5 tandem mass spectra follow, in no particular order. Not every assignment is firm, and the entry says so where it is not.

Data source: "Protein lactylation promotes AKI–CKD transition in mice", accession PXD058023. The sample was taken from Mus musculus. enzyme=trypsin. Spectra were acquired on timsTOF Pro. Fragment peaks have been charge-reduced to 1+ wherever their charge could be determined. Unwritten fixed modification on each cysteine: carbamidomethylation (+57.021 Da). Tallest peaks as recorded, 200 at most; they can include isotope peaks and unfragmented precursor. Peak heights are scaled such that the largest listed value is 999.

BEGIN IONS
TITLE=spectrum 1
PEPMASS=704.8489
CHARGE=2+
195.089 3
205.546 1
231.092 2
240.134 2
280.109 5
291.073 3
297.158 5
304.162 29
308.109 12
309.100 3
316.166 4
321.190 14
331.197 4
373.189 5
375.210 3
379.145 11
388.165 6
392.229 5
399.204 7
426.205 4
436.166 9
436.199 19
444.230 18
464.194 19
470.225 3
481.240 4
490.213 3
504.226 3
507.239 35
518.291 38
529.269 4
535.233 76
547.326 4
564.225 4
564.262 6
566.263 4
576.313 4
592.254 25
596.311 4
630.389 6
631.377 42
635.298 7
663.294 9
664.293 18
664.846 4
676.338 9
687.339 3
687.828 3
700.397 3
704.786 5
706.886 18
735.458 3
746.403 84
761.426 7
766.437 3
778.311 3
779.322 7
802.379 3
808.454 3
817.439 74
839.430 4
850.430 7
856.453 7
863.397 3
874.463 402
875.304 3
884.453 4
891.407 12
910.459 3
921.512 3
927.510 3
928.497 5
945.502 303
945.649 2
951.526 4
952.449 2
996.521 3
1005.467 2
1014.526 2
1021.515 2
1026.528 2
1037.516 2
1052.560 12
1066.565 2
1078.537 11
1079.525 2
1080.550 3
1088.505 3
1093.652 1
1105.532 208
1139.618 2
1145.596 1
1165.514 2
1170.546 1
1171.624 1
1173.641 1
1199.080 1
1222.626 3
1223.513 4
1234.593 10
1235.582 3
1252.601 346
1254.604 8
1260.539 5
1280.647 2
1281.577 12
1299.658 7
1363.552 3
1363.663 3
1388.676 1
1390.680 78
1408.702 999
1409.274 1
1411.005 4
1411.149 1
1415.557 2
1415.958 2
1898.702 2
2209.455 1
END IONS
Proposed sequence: GVFCAGADLK[+86.0368]ER, probability 90%
Calculated monoisotopic mass: 1407.6816 Da
Backbone bonds with an ion: 11 of 11
Measured neutral mass: 1407.683 Da
Fragment annotation:
280.11: internal FC-CO
304.16: b3
308.11: internal FC
379.15: internal FCA
436.17: internal FCAG
436.20: a4
464.19: b4
507.24: a5
518.29: y3
535.23: b5
564.26: a6
592.25: b6
631.38: y4
635.30: a7
663.29: b7
676.34: y11^2
746.40: y5
778.31: b8
817.44: y6
856.45: y7-H2O
874.46: y7
891.41: b9
945.50: y8
1088.51: b10-NH3
1105.53: b10
1234.59: b11
1252.60: y10

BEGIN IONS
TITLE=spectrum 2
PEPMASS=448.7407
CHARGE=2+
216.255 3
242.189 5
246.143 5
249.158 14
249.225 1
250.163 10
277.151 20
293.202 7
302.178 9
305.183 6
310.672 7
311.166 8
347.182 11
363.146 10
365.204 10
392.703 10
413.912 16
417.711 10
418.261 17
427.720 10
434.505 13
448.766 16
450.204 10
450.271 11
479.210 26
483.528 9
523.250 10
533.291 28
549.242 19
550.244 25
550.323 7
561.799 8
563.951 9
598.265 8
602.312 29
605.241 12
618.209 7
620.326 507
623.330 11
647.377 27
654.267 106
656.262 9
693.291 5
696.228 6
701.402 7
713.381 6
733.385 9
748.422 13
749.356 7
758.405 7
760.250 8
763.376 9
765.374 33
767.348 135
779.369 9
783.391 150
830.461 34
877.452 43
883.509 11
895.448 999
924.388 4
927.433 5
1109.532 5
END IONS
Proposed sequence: LYSDGK[+86.0368]K, probability 80% / LYSDGKK[+86.0368], probability 10%
The peaks do not settle the modification site.
Measured neutral mass: 895.467 Da
Fragment annotation, assuming the first:
249.16: a2
277.15: b2
418.26: y3
479.21: b4
533.29: y4
602.31: y5-H2O
620.33: y5
765.37: y6-H2O
783.39: y6

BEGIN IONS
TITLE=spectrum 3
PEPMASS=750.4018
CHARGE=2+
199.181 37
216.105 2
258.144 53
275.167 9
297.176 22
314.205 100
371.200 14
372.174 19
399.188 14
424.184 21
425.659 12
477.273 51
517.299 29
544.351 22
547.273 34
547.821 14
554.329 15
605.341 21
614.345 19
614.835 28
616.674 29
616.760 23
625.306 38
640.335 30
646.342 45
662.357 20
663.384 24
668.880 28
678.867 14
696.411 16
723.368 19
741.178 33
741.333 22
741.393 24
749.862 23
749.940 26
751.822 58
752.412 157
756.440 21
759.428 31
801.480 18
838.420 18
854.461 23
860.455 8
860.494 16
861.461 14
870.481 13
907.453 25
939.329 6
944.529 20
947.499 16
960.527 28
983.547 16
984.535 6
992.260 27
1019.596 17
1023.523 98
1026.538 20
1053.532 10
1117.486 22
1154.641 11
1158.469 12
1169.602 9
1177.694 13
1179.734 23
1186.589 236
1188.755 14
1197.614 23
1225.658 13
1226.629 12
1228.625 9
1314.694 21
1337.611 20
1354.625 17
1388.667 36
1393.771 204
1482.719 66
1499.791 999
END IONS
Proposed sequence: VK[+86.0368]YYTLEEIQK, probability 90%
Calculated monoisotopic mass: 1498.7919 Da
Backbone bonds with an ion: 7 of 10
Measured neutral mass: 1498.789 Da
Fragment annotation:
258.14: y2-NH3
275.17: y2
297.18: b2-NH3
314.21: b2
371.20: b5^2
477.27: b3
517.30: y4
640.34: b4
646.34: y5
723.37: b5-H2O
741.39: b5
759.43: y6
854.46: b6
1023.52: y8
1186.59: y9
1225.66: b9

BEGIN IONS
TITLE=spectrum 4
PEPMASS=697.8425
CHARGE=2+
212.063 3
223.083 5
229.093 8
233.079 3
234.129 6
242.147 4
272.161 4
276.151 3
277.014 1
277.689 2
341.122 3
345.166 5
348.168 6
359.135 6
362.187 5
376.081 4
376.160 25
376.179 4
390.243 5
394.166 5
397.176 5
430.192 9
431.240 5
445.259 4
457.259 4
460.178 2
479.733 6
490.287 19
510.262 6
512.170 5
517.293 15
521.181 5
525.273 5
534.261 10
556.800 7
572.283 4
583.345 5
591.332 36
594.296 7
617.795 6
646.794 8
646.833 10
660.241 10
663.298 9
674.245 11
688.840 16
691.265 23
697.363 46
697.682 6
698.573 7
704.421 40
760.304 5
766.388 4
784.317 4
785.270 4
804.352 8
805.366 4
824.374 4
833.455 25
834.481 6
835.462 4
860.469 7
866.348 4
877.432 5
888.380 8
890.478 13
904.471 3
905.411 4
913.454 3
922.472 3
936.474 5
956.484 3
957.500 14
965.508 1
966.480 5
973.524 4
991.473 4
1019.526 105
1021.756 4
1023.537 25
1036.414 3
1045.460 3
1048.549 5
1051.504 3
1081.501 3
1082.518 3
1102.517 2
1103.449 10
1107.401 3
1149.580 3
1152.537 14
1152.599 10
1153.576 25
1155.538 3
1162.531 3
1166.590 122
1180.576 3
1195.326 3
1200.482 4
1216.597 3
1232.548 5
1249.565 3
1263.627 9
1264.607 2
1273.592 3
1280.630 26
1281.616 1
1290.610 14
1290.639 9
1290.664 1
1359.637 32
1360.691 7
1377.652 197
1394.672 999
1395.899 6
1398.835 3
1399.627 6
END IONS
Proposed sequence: NNFEGEITK[+86.0368]EK, probability 85%
Calculated monoisotopic mass: 1393.6725 Da
Backbone bonds with an ion: 9 of 10
Measured neutral mass: 1393.670 Da
Fragment annotation:
212.06: b2-NH3
229.09: b2
276.15: y2
348.17: a3
359.14: b3-NH3
376.16: b3
490.29: y3
510.26: y8^2
591.33: y4
674.25: b6-NH3
688.84: precursor-H2O^2
691.27: b6
704.42: y5
804.35: b7
833.46: y6
890.48: y7
1019.53: y8
1166.59: y9
1280.63: y10
1394.67: precursor

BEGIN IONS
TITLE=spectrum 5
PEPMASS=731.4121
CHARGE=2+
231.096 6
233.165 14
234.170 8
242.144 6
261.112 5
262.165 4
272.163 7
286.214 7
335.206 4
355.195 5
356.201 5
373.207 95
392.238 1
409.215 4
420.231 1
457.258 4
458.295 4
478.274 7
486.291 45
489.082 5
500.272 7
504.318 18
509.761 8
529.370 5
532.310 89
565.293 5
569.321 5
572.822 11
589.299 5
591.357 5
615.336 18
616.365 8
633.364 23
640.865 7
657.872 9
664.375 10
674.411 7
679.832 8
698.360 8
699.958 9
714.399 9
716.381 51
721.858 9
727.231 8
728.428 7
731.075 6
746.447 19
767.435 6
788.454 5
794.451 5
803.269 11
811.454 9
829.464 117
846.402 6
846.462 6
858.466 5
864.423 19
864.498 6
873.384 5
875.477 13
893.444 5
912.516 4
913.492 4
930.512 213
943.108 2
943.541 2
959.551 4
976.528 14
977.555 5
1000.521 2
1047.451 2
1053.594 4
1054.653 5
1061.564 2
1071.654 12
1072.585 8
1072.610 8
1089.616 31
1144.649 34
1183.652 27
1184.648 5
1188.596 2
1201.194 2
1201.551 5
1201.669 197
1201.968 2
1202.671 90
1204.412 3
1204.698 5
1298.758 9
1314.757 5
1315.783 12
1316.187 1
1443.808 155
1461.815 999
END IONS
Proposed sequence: FIGK[+86.0368]TLETLPEK, probability 90%
Calculated monoisotopic mass: 1460.8126 Da
Backbone bonds with an ion: 9 of 11
Measured neutral mass: 1460.810 Da
Fragment annotation:
231.10: internal ET
233.17: a2
355.20: y3-H2O
373.21: y3
486.29: y4
504.32: a4
532.31: b4
569.32: y5-H2O
572.82: y9^2
633.36: b5
657.87: y11^2
698.36: y6-H2O
716.38: y6
728.43: b6-H2O
746.45: b6
811.45: y7-H2O
829.46: y7
858.47: b7-NH3
875.48: b7
912.52: y8-H2O
913.49: y8-NH3
930.51: y8
976.53: b8
1072.59: b9-NH3
1089.62: b9
1144.65: y9
1183.65: y10-H2O
1184.65: y10-H2O+i
1201.67: y10
1202.67: y10+i
1314.76: y11
1461.82: precursor